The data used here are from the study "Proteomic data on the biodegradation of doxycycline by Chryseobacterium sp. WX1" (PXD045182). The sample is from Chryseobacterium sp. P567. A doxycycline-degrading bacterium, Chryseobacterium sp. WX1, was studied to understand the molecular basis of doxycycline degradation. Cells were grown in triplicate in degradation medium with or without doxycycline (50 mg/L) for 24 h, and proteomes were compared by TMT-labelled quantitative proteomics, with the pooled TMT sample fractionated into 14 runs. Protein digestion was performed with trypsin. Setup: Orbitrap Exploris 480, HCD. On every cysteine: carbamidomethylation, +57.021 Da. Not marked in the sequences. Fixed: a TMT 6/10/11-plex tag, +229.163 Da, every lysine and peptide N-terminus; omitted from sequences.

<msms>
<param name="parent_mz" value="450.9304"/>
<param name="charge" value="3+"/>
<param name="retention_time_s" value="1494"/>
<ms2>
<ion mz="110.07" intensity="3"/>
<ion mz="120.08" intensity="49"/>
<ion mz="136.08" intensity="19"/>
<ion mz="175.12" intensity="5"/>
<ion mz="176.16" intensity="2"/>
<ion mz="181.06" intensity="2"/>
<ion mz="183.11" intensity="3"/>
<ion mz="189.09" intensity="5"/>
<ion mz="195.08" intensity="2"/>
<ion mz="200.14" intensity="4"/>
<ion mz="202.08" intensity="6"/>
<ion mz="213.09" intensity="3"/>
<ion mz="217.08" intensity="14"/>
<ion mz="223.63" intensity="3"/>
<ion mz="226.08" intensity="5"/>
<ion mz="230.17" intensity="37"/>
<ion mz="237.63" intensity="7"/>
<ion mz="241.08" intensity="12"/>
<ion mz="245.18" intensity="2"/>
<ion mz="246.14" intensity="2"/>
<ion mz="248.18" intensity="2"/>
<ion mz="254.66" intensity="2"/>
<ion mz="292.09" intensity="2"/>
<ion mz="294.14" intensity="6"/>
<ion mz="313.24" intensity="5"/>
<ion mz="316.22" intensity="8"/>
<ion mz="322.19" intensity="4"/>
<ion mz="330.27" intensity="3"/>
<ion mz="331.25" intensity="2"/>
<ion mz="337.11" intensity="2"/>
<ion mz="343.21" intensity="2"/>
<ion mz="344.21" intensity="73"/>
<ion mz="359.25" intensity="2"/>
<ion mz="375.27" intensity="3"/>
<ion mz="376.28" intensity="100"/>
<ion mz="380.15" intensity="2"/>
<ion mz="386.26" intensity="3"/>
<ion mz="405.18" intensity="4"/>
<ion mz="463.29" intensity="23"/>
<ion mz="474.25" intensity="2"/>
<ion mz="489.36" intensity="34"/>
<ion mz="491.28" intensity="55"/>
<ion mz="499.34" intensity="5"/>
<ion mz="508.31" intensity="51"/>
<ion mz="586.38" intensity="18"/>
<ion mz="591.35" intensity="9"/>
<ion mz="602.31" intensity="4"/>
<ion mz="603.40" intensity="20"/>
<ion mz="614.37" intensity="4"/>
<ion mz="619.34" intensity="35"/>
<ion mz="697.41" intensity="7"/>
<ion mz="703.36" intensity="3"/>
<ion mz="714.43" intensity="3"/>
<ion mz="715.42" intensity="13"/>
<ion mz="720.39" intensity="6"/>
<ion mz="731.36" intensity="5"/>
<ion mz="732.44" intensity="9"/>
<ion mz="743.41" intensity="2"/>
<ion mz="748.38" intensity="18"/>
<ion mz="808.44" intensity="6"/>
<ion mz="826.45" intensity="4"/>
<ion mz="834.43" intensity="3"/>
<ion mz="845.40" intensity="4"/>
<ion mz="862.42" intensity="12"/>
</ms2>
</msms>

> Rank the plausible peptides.
1. NFQENLK (confidence 99%)

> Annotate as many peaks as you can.
120.08 → imm(F)
230.17 → cleaved tag
245.18 → y2++
316.22 → a1
344.21 → b1
359.25 → y1-NH3
376.28 → y1
405.18 → FQE internal
463.29 → a2
474.25 → b2-NH3
489.36 → y2
491.28 → b2
586.38 → y3-NH3
591.35 → a3
602.31 → b3-NH3
603.40 → y3
619.34 → b3
714.43 → y4-H2O
715.42 → y4-NH3
720.39 → a4
731.36 → b4-NH3
732.44 → y4
748.38 → b4
834.43 → a5
845.40 → b5-NH3
862.42 → b5

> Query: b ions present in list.
b1, b2, b3, b4 and b5.

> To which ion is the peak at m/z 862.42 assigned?
The ion at m/z 862.42 is b5, corresponding to the first 5 residues (NFQEN), charge 1+.